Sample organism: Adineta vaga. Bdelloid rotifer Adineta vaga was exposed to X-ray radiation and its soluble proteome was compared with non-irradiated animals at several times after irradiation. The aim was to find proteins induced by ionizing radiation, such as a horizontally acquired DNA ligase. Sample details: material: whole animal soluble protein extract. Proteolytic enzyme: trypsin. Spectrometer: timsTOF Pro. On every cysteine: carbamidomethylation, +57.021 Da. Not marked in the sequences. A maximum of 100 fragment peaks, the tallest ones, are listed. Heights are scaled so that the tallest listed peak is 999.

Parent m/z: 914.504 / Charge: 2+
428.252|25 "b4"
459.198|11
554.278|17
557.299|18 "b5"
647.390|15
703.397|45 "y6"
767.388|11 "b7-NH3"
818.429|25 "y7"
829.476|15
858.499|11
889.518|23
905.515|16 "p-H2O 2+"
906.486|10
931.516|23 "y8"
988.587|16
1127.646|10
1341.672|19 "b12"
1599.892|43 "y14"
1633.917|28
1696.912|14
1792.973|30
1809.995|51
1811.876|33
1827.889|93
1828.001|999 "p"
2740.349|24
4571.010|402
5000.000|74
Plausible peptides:
  DLKAENLLLDSELNIK (0.90)
Elemental formula: C80H138N20O28
Intensity explained: 58%
Bond coverage: 7 of 15
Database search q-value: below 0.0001
Measured neutral mass: 1826.993 Da
Order taken from the database: D1-L2, K3-A4, N6-L8, S11-E12, L13-K16